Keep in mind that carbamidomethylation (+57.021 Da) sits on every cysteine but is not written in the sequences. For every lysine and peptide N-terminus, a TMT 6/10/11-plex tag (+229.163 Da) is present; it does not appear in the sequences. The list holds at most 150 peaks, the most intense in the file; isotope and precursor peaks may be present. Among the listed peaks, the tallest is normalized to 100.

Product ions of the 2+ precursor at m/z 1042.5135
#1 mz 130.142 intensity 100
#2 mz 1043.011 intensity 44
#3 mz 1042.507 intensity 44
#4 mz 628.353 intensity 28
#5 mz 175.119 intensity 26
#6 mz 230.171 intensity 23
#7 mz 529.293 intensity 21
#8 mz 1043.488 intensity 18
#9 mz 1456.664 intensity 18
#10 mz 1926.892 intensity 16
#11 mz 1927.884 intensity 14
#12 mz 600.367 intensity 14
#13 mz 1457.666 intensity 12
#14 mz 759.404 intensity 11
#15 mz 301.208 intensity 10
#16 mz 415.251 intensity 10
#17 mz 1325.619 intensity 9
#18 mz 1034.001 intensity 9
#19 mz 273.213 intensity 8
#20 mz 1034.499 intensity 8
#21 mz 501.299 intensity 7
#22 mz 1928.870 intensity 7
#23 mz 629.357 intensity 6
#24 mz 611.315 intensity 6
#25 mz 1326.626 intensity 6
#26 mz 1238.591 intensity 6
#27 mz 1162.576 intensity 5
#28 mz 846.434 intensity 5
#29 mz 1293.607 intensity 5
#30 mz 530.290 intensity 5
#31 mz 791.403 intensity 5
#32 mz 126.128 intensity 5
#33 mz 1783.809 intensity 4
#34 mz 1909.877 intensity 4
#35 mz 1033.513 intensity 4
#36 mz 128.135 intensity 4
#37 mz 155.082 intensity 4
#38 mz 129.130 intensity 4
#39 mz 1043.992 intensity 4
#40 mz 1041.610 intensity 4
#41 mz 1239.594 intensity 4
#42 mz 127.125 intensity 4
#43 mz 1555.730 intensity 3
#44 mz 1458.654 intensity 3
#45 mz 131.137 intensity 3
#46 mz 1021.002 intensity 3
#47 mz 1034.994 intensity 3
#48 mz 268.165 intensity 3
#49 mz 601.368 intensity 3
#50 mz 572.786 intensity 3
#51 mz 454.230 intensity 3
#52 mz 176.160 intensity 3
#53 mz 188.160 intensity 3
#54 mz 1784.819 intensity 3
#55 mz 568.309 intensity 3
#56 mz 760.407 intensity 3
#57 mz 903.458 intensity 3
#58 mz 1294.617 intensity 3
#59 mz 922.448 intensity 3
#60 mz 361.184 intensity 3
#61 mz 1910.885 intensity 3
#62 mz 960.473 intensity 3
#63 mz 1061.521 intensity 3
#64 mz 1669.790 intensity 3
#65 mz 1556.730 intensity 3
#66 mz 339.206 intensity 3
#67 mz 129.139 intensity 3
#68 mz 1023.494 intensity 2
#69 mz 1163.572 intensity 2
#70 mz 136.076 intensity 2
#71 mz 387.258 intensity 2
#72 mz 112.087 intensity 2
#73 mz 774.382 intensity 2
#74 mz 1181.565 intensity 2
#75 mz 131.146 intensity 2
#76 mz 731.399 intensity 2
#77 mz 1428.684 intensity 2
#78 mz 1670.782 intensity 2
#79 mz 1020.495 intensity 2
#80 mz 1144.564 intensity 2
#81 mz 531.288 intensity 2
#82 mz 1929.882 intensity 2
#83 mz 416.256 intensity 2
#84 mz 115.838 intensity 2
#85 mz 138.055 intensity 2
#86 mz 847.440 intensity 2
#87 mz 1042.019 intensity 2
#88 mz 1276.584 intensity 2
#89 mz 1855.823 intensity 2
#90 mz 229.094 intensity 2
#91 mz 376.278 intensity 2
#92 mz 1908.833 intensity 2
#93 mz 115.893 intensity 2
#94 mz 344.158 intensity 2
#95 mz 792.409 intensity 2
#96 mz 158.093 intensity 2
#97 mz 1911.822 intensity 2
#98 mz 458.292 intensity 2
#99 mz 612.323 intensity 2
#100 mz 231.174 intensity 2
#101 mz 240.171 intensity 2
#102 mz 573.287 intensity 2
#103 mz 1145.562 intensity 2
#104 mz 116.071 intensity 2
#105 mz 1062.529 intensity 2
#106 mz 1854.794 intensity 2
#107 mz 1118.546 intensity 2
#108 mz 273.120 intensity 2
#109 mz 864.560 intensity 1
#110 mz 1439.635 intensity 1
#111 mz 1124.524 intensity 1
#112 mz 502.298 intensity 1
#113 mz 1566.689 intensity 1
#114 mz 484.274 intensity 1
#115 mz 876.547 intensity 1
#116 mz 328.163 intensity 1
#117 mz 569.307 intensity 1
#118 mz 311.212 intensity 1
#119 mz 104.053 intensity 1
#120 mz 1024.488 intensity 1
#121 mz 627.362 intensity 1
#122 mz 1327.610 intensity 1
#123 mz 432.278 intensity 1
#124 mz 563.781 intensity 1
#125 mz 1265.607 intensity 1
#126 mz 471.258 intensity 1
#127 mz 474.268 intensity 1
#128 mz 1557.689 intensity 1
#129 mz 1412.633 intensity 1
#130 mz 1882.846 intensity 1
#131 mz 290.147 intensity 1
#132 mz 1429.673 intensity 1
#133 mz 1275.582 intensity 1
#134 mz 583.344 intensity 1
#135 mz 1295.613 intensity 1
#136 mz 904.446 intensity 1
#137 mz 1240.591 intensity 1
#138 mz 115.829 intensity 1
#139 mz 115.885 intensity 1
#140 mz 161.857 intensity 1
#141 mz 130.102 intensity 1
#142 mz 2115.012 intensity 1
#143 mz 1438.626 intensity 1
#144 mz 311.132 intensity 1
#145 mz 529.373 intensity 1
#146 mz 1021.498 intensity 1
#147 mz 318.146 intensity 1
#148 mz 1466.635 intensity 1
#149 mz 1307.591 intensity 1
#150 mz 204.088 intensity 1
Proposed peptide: ANNVMSGGTTMYPGIADR
Probability: 99%
Modifications: only the fixed ones
Theoretical neutral mass: 2083.0029 Da
Matched intensity: 71%
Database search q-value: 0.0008
Species: Homo sapiens
Peptide ends: one end was not made by the enzyme
Fragment annotation: y1 = 175.12 | y2 = 290.15 | y3 = 361.18 | y4 = 474.27 | y7 = 791.40 | y8 = 922.45 | y9 = 1023.49 | y11 = 1181.57 | y12 = 1238.59 | y13 = 1325.62 | y15 = 1555.73 | y17 = 1783.81 | b1 = 301.21 | b2 = 415.25 | b3 = 529.29 | b5 = 759.40 | b6 = 846.43 | b7 = 903.46 | b8 = 960.47 | b9 = 1061.52 | b10 = 1162.58 | b11 = 1293.61 | b12 = 1456.66 | y1-NH3 = 158.09 | y2-NH3 = 273.12 | y3-NH3 = 344.16 | y6-NH3 = 611.32 | y7-NH3 = 774.38 | y8-H2O = 904.45 | b10-H2O = 1144.56 | b11-NH3 = 1276.58 | a1 = 273.21 | a2 = 387.26 | a3 = 501.30 | a12 = 1428.68 | parent-H2O 2+ = 1033.51 | parent-NH3 2+ = 1034.00 | parent 2+ = 1042.51 | internal-PG = 155.08 | internal-NN = 229.09 | internal-PGI = 268.17 | internal-YPG = 318.15 | internal-NNV = 328.16 | internal-PGIA = 339.21 | internal-PGIAD = 454.23 | M immonium = 104.05 | R-NH3 immonium = 112.09 | Y immonium = 136.08 | whole tag = 230.17 | reporter ion = 126.13 | reporter ion = 127.13 | reporter ion = 128.14 | reporter ion = 129.13 | reporter ion = 129.14 | reporter ion = 130.14 | reporter ion = 131.14 | reporter ion = 131.15 | whole tag M+1 = 231.17 | b2 M+1 = 416.26 | a3 M+1 = 502.30 | y6-NH3 M+1 = 612.32 | b5 M+1 = 760.41 | y7 M+1 = 792.41 | b6 M+1 = 847.44 | parent-NH3 2+ M+1 = 1034.50 | parent-NH3 2+ M+2 = 1034.99 | parent 2+ M+1 = 1043.01 | b9 M+1 = 1062.53 | b10-H2O M+1 = 1145.56 | b10 M+1 = 1163.57 | y12 M+1 = 1239.59 | y12 M+2 = 1240.59 | b11 M+1 = 1294.62 | b11 M+2 = 1295.61 | y13 M+1 = 1326.63 | b12 M+1 = 1457.67 | y15 M+1 = 1556.73 | y17 M+1 = 1784.82

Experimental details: Species sampled: Homo sapiens. Recorded for this sample: run type: fraction series; material: synovial tissue; mixed groups: rheumatoid arthritis pools and osteoarthritis pools; extract: high pH reversed-phase peptide fraction. The peptides come from proteins digested with trypsin. MS/MS on Q Exactive, fragmentation by HCD.